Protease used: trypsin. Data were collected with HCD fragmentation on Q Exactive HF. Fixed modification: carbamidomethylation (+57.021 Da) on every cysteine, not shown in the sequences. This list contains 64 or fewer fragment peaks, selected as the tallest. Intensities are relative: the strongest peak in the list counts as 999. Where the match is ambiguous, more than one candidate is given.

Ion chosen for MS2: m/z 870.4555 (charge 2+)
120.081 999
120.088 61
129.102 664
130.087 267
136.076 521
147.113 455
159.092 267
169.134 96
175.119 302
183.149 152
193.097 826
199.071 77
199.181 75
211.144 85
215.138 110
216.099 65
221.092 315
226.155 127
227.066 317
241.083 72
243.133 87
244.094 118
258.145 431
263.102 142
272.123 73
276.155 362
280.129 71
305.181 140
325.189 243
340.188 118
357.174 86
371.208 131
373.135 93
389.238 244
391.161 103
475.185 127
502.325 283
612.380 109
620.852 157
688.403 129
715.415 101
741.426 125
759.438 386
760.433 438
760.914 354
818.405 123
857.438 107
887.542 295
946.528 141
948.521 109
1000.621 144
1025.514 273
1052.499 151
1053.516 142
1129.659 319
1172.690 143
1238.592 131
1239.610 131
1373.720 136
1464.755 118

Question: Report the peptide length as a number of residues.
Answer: The peptide is 14 residues long.

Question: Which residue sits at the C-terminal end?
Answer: The residue is lysine (K).

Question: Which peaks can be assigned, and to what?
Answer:
y1: 147.113
y2: 276.155
y3: 389.238
y4: 502.325
y5: 688.403
y6: 759.438
y7: 887.542
y8: 1000.621
y9: 1129.659
b2: 221.092
b9: 1052.499
b10: 1238.592
b12: 1464.755
y1-H2O: 129.102
y1-NH3: 130.087
y2-H2O: 258.145
y6-H2O: 741.426
y10-NH3(2+): 620.852
a2: 193.097
EL-CO internal: 215.138
DQ-CO internal: 216.099
EL internal: 243.133
DQ internal: 244.094
FD internal: 263.102
AWL internal: 371.208
DQE internal: 373.135
FDQ internal: 391.161
F immonium: 120.081
Y immonium: 136.076
W immonium: 159.092

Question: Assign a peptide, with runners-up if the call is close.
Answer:
1) GYFDQELKAWLLEK, probability 0.99

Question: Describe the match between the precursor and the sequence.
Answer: The calculated m/z comes out at 870.4538, for an error of +2.0 ppm.

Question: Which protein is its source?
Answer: Large ribosomal subunit protein mL49 (MRPL49, Q13405), residues 151 to 164.

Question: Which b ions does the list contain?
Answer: b2, b9, b10 and b12.

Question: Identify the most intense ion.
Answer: m/z 120.081 is assigned as F immonium, that is, the immonium ion of phenylalanine.